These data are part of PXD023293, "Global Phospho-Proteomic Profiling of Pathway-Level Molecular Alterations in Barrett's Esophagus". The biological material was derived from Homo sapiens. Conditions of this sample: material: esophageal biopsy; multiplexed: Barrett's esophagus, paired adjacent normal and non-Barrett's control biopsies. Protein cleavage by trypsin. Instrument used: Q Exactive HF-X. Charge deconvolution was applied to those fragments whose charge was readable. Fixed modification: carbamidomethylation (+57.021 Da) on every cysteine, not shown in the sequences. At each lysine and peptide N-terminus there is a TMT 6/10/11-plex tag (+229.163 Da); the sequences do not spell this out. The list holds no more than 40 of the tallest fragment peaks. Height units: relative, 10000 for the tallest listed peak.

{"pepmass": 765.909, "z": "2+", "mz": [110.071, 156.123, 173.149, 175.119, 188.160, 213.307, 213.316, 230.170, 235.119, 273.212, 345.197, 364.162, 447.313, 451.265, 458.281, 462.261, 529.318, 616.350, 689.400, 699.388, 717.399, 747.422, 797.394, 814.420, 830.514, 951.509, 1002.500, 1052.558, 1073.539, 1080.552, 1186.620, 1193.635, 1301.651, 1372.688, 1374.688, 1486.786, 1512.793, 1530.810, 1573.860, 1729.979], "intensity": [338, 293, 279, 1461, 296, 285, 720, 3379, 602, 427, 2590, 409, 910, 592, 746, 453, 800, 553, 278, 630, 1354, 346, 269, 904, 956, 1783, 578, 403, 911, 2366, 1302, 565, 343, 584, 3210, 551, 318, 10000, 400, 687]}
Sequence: DIASTPHELYR (confident, 99%)
Modified residues: only the fixed ones; Explained intensity: 75%; Protein: Collagen alpha-2(VI) chain (COL6A2, P12110); Protein's organism: Homo sapiens; Residues whose order the peaks leave open: P6-H7
Peak annotations:
110.071 imm(H)
175.119 y1
230.170 tag ion
235.119 int. PH
345.197 b1
364.162 int. PHE
451.265 y3
458.281 b2
529.318 b3
616.350 b4
689.400 a5
699.388 b5-H2O
717.399 b5
797.394 y6-NH3
814.420 y6
951.509 b7
1002.500 y8
1052.558 a8
1073.539 y9
1080.552 b8
1186.620 y10
1193.635 b9
1530.810 precursor